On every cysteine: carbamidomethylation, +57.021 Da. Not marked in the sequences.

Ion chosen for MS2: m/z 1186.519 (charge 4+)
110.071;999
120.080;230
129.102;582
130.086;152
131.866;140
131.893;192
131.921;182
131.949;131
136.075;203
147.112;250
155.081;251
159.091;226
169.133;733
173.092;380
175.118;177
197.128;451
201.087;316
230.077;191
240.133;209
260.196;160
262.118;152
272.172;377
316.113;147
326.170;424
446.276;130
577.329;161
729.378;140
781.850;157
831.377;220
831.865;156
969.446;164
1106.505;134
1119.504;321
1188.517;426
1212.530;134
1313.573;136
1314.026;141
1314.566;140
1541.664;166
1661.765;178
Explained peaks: 110.071 (Imm-H), 120.080 (Imm-F), 129.102 (y1-H2O), 130.086 (y1-NH3), 136.075 (Imm-Y), 147.112 (y1), 155.081 (internal-PG), 159.091 (Imm-W), 169.133 (internal-VP-CO), 173.092 (a2), 197.128 (internal-VP), 201.087 (b2), 230.077 (internal-DN), 260.196 (y2), 262.118 (internal-NF), 316.113 (b3), 326.170 (internal-PVE), 446.276 (y3), 781.850 (b13²⁺), 831.377 (b14²⁺), 969.446 (y7), 1106.505 (y8), 1119.504 (y17²⁺), 1212.530 (y19²⁺), 1313.573 (y21²⁺), 1541.664 (y25²⁺), 1661.765 (b14)
Proposed sequence: AEDNFNLEKEKEDVPVEMSN[+0.9840]GEPGCHYFEQLHYNDMWLK, probable, 85%
Mods: deamidation on N20
Calculated monoisotopic mass: 4742.0676 Da
Intensity explained: 75%
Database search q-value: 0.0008
Protein's organism: Homo sapiens

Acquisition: Species sampled: Homo sapiens. Experimental condition: strain: Expi293F; material: purified recombinant PBAF complex bound to acetylated nucleosome; treatment: DSS cross-linking with ADP-BeF3. Proteins were proteolysed with trypsin. MS/MS on Q Exactive, fragmentation by HCD.